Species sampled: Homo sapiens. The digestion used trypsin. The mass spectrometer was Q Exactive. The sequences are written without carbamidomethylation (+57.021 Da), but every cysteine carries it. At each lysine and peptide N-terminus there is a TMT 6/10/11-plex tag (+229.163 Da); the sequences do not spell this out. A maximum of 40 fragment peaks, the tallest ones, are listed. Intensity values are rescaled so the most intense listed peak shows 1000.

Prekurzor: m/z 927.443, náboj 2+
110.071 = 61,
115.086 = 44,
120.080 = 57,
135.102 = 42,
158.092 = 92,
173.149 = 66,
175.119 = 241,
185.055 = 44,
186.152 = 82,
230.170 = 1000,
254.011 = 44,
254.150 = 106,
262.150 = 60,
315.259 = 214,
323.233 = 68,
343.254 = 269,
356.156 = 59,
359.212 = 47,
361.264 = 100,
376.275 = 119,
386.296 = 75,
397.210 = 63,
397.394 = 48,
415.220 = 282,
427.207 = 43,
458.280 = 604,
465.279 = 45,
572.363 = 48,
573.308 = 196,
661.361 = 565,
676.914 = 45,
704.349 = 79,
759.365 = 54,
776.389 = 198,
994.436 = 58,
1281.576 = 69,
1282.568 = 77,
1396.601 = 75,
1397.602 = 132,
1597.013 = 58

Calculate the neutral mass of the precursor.
1852.871 Da [(m/z − 1.00728) × 2].

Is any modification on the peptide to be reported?
Yes. Reportable: deamidation on N2.

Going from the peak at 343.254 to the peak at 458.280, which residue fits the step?
The separation is 115.026, consistent with asparagine (N) with deamidation at residue mass 115.027.

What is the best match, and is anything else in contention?
LN(+0.98)DMASTDDGTLQSR (confidence 99%)

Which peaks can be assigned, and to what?
m/z 158.09: y1-NH3
m/z 175.12: y1
m/z 230.17: intact tag
m/z 262.15: y2
m/z 315.26: a1
m/z 343.25: b1
m/z 458.28: b2
m/z 573.31: b3
m/z 661.36: y6
m/z 704.35: b4
m/z 759.37: y7-NH3
m/z 776.39: y7
m/z 1281.58: y12
m/z 1396.60: y13

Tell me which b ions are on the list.
b1, b2, b3 and b4.

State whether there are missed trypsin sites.
No site was missed.